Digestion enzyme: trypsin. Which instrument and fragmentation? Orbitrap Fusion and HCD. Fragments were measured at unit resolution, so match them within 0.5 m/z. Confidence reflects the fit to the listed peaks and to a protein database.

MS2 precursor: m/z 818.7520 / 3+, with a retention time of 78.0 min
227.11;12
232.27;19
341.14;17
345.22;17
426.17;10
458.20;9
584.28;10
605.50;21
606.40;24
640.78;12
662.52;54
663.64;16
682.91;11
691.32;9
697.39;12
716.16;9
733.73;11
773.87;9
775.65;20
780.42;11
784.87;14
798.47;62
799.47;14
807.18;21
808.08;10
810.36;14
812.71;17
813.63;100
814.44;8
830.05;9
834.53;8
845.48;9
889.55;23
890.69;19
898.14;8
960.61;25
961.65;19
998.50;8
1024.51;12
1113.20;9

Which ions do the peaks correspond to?
232.27 is y2 +GR, 345.22 is y3 +I, 662.52 is y6 +GFI, 775.65 is y7 +I, 889.55 is y8 +N, 960.61 is y9 +A, 716.16 is y14(2+), 426.17 is b4, 697.39 is b7 +AEA, 798.47 is b8 +T, 1024.51 is b10 +PE, 691.32 is b14(2+), 605.50 is y5 or b12(2+), 780.42 is b8-H2O or y15(2+), 663.64 is y6 iso1, 799.47 is b8 iso1, 961.65 is y9 iso1

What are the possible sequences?
1. RGPDAEATPENADGIANIGFIIGR | firm, 99%

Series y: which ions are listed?
y2, y3, y6, y7, y8, y9 and y14.

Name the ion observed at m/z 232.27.
At m/z 232.27 the ion is y2, which denotes the last 2 residues (GR), charge 1+.

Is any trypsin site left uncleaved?
1, located after R1.

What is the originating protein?
Quinoprotein relay system zinc metallohydrolase 2 (KEC54_10085, A0AAX3WJV3), residues 43 to 66; number of other genes with the same peptide: 1.